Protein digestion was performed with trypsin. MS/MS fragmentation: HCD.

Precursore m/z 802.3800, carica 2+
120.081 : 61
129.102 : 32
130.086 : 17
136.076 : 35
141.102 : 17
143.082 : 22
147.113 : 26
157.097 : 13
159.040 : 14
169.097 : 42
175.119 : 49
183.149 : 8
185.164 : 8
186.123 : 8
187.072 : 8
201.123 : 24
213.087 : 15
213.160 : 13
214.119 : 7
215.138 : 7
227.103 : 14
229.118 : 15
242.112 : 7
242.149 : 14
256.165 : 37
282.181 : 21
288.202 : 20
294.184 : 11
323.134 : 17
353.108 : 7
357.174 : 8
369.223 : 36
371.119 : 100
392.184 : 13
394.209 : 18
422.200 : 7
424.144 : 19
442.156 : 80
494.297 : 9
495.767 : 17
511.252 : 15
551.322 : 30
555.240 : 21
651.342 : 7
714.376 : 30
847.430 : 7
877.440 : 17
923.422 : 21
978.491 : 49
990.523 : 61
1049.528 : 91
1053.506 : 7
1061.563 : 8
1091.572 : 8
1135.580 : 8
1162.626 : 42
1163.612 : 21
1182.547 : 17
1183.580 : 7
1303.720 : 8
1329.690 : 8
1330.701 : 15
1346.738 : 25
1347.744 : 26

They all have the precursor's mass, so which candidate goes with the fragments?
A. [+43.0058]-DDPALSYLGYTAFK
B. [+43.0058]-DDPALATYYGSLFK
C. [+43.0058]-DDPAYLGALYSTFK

Best fit: B
Compare the matched b and y ions: 9 for A, 13 for B and 7 for C.

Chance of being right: 99%
Fragment assignments:
120.081,immonium F
129.102,y1-H2O
130.086,y1-NH3
136.076,immonium Y
141.102,int(PA-CO)
147.113,y1
159.040,b1
169.097,int(PA)
201.123,int(SL)
213.087,int(DP)
256.165,int(ALA)
282.181,int(PAL)
294.184,y2
353.108,b3-H2O
371.119,b3
424.144,b4-H2O
442.156,b4
494.297,y4
551.322,y5
555.240,b5
714.376,y6
877.440,y7
978.491,y8
1049.528,y9
1330.701,y12